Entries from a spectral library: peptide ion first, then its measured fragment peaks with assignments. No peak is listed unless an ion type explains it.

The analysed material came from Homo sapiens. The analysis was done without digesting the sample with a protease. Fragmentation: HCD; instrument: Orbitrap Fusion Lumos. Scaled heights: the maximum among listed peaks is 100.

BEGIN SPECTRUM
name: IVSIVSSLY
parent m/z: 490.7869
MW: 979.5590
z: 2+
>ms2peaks
136.076; 79 = Imm-Y
182.081; 100 = y1
185.165; 28 = a2
213.160; 14 = b2
282.181; 16 = b3-18
295.166; 11 = y2
300.192; 25 = b3
387.223; 11 = SIVS internal
395.266; 16 = b4-18
413.276; 17 = b4
END SPECTRUM
Probability: 99%

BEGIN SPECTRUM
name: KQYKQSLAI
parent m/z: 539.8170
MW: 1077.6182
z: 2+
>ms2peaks
132.102; 82 = y1
136.076; 44 = Imm-Y
185.129; 32 = y2-18
203.139; 100 = y2
239.150; 43 = b2-18
240.134; 53 = b2-17
257.161; 35 = b2
402.213; 23 = b3-18
420.224; 61 = b3
430.233; 39 = b7-17^2
438.751; 22 = b7^2
457.274; 49 = KQSL internal
465.265; 25 = b8-18^2
474.270; 44 = b8^2
658.369; 23 = b5-18
822.472; 77 = y7
876.496; 68 = b7
932.522; 21 = y8-18
933.501; 32 = y8-17
947.532; 49 = b8
950.532; 55 = y8
END SPECTRUM
Probability: 99%

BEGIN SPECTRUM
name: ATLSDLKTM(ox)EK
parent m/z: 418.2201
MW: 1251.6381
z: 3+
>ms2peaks
129.102; 100 = y1-18
130.086; 21 = y1-17
145.097; 46 = a2
147.113; 26 = y1
173.092; 26 = b2
316.150; 16 = LSD internal
383.212; 41 = y6^2
440.724; 22 = y7^2
452.243; 22 = y8-64^2
460.240; 18 = y4-64
484.242; 68 = y8^2
508.784; 15 = y9-64^2
524.239; 52 = y4
540.784; 44 = y9^2
588.337; 13 = y5-64
591.306; 13 = y10^2
652.334; 34 = y5
701.422; 14 = y6-64
765.418; 20 = y6
816.447; 17 = y7-64
880.443; 29 = y7
903.480; 35 = y8-64
967.477; 42 = y8
END SPECTRUM
Probability: 99%